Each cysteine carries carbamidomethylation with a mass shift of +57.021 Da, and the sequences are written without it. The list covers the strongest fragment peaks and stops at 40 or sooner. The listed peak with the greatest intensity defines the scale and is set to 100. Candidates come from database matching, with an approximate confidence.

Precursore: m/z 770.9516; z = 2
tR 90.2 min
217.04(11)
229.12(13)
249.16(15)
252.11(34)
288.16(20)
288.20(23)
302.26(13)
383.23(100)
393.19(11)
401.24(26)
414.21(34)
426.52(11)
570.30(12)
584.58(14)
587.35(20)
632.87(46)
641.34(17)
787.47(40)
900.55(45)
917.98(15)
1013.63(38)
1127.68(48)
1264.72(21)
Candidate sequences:
1. YIHNLLK(lac)AVEIR - likely
Observed mass: 1539.889 Da
What each peak is:
217.04(11) <unassigned>
229.12(13) <int. VE>
249.16(15) <a2>
252.11(34) <int. HN>
288.16(20) <unassigned>
288.20(23) <y2>
302.26(13) <unassigned>
383.23(100) <unassigned>
393.19(11) <unassigned>
401.24(26) <unassigned>
414.21(34) <b3>
426.52(11) <unassigned>
570.30(12) <unassigned>
584.58(14) <unassigned>
587.35(20) <y5>
632.87(46) <y10²⁺>
641.34(17) <b5>
787.47(40) <y6>
900.55(45) <y7>
917.98(15) <unassigned>
1013.63(38) <y8>
1127.68(48) <y9>
1264.72(21) <unassigned>

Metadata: The sample was taken from Homo sapiens. Recorded for this sample: strain: HepG2; material: cells; health: hepatoblastoma; genotype: SIRT1 knockout; extract: lysine lactylation peptide enrichment (pan anti-Kla). The proteins underwent trypsin digestion. How were the spectra acquired? On Q Exactive HF, using HCD.